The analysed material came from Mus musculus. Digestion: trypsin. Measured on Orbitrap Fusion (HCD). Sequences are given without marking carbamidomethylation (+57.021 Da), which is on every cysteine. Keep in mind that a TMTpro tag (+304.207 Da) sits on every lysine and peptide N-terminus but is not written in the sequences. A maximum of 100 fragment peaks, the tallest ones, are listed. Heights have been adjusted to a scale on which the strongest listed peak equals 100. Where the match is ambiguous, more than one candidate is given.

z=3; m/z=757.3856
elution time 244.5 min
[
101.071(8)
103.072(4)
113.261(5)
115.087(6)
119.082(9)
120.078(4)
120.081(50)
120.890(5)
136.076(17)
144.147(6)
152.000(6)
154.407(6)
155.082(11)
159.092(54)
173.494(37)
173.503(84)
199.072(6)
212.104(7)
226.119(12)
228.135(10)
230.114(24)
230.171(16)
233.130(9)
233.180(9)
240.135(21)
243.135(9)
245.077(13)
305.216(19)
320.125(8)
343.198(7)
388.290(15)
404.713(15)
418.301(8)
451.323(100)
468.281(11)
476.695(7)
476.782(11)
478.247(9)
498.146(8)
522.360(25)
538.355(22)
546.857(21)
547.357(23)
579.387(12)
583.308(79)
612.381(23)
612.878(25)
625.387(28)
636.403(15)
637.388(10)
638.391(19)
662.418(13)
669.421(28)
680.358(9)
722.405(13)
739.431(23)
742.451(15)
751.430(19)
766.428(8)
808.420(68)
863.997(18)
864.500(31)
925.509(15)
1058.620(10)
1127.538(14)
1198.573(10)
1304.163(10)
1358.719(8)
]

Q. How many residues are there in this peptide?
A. Residue count: 14.

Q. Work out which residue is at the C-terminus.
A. K = lysine.

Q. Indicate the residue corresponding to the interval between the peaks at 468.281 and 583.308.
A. It works out to 115.027, which fits aspartate (D) (residue mass 115.027).

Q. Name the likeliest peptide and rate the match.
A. YDPQFGDAFWNSSK
Confidence in the match: 0.99

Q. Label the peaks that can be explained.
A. 451.323: y1 | 538.355: y2 | 625.387: y3 | 739.431: y4 | 925.509: y5 | 468.281: b1 | 583.308: b2 | 680.358: b3 | 808.420: b4 | 1127.538: b7 | 1198.573: b8 | 722.405: y4-17 | 226.119: internal-PQ | 320.125: internal-FGD | 101.071: Imm-Q | 120.081: Imm-F | 136.076: Imm-Y | 159.092: Imm-W | 305.216: intact tag

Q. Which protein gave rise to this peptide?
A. Glycerol-3-phosphate acyltransferase 4 (Gpat4, Q8K2C8), residues 352 to 365.